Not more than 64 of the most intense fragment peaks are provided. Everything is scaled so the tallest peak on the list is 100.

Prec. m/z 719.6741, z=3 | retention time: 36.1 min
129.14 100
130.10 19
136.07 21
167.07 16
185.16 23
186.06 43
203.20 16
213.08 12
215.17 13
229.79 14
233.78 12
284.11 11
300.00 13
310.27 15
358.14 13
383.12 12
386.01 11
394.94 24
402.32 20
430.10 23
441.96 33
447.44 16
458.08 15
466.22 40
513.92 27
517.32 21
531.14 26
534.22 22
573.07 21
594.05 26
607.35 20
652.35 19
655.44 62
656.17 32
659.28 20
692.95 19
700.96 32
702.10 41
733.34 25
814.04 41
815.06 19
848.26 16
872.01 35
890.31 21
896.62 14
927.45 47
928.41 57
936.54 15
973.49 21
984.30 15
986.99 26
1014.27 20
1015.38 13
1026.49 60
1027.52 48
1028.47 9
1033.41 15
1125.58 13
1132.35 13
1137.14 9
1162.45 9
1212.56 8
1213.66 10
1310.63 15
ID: GKTEDSDDPSVVGEFKGSFR - 0.99
Modified residues: none | Theoretical neutral mass: 2156.0022 Da | Mass error: -0.8 ppm | Share of listed intensity explained: 33% | Precursor neutral mass: 2156.000 Da
Interpreted peaks: b_2 = 186.06, y_4^2+ = 233.78, y_4 = 466.22, y_9^2+ or y_14^3+ = 513.92, b_5 = 531.14, y_12^2+ = 655.44, y_19^3+ = 700.96, b_7 = 733.34, y_15^2+ = 814.04, b_8 = 848.26, y_8 = 927.45, y_9 = 1026.49, y_9 13C = 1027.52, y_10 = 1125.58, y_11 = 1212.56

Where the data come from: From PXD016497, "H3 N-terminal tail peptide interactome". The sample derives from Xenopus laevis. Recorded for this sample: material: egg extract; extract: biotinylated H3.3 N-terminal tail peptide pull-down, streptavidin beads. The digestion used trypsin. The mass spectrometer used was Orbitrap Fusion, with HCD as the fragmentation method. Fragment masses are of low resolution, good to about 0.5 m/z.